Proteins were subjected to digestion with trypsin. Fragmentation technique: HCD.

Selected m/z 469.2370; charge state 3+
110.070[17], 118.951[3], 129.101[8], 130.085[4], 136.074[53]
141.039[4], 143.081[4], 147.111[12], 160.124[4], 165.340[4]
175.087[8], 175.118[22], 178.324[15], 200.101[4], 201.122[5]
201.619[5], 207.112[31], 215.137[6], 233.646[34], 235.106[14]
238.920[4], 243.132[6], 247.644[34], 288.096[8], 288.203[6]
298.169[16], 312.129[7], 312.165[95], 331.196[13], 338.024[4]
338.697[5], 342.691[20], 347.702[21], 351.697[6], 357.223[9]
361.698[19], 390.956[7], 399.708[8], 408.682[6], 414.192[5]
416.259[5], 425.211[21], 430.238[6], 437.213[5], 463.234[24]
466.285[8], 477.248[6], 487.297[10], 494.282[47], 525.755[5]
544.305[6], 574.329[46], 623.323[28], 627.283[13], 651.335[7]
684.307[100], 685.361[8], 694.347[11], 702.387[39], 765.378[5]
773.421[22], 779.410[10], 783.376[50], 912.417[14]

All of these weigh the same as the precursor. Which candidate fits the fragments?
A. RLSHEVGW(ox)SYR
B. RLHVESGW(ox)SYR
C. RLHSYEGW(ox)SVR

A - RLSHEVGW(ox)SYR. In terms of matched b and y ions, the counts are 13 for A, 6 for B and 4 for C.

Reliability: 90%
Matched peaks: y1 (175.118); y3 (425.211); y4 (627.283); y5 (684.307); y6 (783.376); y7 (912.417); b3 (357.223); b4 (494.282); b4++ (247.644); b5 (623.323); b5++ (312.165); b6++ (361.698); b7 (779.410); b4-NH3 (477.248); b9-H2O++ (525.755); a4 (466.285); precursor-H2O+++ (463.234); LS internal (201.122); imm(H) (110.070); imm(Y) (136.074)